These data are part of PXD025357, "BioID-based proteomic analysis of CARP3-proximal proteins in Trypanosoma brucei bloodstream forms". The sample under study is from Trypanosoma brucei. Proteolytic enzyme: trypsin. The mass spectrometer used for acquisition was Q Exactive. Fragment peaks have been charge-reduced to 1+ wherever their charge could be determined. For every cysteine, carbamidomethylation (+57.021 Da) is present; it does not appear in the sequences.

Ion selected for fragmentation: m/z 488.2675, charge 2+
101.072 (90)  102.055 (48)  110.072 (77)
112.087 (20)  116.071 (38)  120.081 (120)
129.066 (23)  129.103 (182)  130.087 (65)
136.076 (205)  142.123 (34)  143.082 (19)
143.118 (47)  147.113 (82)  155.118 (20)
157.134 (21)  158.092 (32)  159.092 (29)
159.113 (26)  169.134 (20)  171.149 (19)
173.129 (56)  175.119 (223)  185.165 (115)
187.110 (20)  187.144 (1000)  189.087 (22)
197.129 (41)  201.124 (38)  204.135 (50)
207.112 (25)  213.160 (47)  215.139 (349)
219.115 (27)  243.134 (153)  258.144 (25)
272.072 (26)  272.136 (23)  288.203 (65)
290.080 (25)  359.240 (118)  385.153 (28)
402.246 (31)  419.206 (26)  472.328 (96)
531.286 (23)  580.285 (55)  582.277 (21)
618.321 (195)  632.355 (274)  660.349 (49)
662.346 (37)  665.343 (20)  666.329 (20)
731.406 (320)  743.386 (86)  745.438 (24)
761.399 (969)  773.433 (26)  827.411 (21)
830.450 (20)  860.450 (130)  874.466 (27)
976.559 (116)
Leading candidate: TIECIALR
Confidence: near certain
Intensity explained: 56%
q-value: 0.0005
Protein: SET domain-containing protein (Tb09.211.1620, Q38DZ4)
Protein positions: 790-797
Observed mass: 974.520 Da
Fragment annotation: 102.06 (E immonium); 112.09 (R-NH3 immonium); 158.09 (y1-NH3); 175.12 (y1); 187.14 (a2); 197.13 (b2-H2O); 215.14 (b2); 243.13 (internal IE); 272.07 (internal EC-H2O); 288.20 (y2); 290.08 (internal EC); 359.24 (y3); 472.33 (y4); 632.36 (y5); 743.39 (y6-H2O); 761.40 (y6)